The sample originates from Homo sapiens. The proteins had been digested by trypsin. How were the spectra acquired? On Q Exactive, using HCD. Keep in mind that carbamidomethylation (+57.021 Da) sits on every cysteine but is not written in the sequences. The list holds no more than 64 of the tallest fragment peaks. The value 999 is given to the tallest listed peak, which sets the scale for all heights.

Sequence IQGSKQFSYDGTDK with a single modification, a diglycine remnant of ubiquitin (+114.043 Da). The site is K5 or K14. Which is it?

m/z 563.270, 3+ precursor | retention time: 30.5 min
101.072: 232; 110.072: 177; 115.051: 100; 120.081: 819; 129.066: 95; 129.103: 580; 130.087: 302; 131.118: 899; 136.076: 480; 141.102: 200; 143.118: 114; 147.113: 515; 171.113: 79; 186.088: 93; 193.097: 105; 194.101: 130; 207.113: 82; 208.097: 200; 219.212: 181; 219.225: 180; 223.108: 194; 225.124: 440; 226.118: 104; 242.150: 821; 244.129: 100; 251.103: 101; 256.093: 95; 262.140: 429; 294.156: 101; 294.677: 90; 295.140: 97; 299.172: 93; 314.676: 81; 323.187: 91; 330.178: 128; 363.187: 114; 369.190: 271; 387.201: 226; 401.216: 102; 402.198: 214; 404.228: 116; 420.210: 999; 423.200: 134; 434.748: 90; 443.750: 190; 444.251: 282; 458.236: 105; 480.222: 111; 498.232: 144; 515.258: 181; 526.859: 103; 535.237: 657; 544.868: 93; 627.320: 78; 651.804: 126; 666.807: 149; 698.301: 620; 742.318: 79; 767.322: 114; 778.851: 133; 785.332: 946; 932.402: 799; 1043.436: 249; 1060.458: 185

For y4 at 420.210, y7 at 785.332 and y8 at 932.402, K5 gives a match and placement on K14 gives none. It is on K5, making the peptide IQGSK[+114.0429]QFSYDGTDK.

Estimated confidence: 99%
Fragment matches:
ion	m/z
immonium Q	101.072
immonium F	120.081
y1-H2O	129.103
y1-NH3	130.087
immonium Y	136.076
y1	147.113
int(QG)	186.088
int(SY-CO)	223.108
b2-NH3	225.124
b2	242.150
y2-H2O	244.129
int(SY)	251.103
y2	262.140
b3	299.172
b5^2+	314.676
int(SK[+114.0429])	330.178
y3	363.187
int(GSK[+114.0429]-H2O)	369.190
int(GSK[+114.0429])	387.201
y4-H2O	402.198
y4	420.210
int(SK[+114.0429]Q)	458.236
int(QGSK[+114.0429])	515.258
y5	535.237
y10^2+	651.804
y6	698.301
y7-H2O	767.322
y13-H2O^2+	778.851
y7	785.332
y8	932.402
y9-NH3	1043.436
y9	1060.458